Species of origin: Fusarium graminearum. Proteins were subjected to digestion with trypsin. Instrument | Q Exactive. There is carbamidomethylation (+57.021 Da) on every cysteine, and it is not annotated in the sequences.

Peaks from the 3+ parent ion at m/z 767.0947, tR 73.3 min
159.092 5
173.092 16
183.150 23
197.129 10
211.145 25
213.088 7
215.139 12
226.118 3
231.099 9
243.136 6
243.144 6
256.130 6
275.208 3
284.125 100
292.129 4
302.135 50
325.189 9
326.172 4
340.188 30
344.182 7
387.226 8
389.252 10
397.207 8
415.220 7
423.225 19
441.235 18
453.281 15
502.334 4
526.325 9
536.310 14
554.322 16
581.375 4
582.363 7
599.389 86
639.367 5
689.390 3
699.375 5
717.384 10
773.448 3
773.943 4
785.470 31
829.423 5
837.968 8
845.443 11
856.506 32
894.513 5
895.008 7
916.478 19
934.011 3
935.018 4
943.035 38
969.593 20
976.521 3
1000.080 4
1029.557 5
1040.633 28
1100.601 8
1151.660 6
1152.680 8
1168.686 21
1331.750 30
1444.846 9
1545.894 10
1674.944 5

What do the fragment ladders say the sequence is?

The neutral mass of the precursor (m/z 767.0947, 3+) is 2298.262 Da.

y series from the C-terminal end, starting value H2O + H+ (19.018):
y2 275.208: +256.190 = a mass that would fit K + K
y3 389.252: +114.044 = N
y4 502.334: +113.082 = L/I
y5 599.389: +97.055 = P
y6 785.470: +186.081 = W
y7 856.506: +71.036 = A
y8 969.593: +113.087 = L/I
y9 1040.633: +71.040 = A
y10 1168.686: +128.053 = Q
y11 1331.750: +163.064 = Y
y12 1444.846: +113.096 = L/I
y13 1545.894: +101.048 = T
How far from the last y ion to MH+? 753.38 = an unresolved gap

b ladder (N-terminus first), start = proton (1.007):
b2 173.092: +172.085 = perhaps A + T (order unknown)
b3 302.135: +129.043 = E
b4 415.220: +113.085 = L/I

Joining the ladders at b 415.220 and y 1545.894: 339.16 = an unresolved gap

Partial sequence: (172.085 Da)EL(339.16 Da)TLYQALAWPLN(256.190 Da). Any L could be I.

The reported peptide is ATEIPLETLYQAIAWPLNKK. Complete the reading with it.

- AT: calculated 172.085, observed 172.085
- PLE: calculated 339.179, observed 339.16
- KK: calculated 256.190, observed 256.190
Its calculated mass is 2298.262 Da, and the precursor gives 2298.262.

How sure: 0.99
Peaks accounted for: imm. W = 159.092; b2 = 173.092; internal-IP-CO = 183.150; internal-TL-H2O = 197.129; internal-IP = 211.145; internal-TE-H2O = 213.088; internal-TL = 215.139; internal-TE = 231.099; internal-EI = 243.136; internal-NK = 243.144; y2 = 275.208; b3-H2O = 284.125; internal-YQ = 292.129; b3 = 302.135; internal-PLN = 325.189; internal-TEI-H2O = 326.172; internal-EIP = 340.188; internal-TEI = 344.182; a4 = 387.226; y3 = 389.252; b4-H2O = 397.207; b4 = 415.220; internal-TEIP = 441.235; internal-PLNK = 453.281; y4 = 502.334; internal-PLETL = 554.322; y5-NH3 = 582.363; y5 = 599.389; internal-PLETLY = 717.384; y13^2 = 773.448; y13^2 M+1 = 773.943; y6 = 785.470; y14^2 = 837.968; y7 = 856.506; y15^2 = 894.513; y15^2 M+1 = 895.008; y16^2 = 943.035; y8 = 969.593; y9 = 1040.633; y10-NH3 = 1151.660; y10 = 1168.686; y11 = 1331.750; y12 = 1444.846; y13 = 1545.894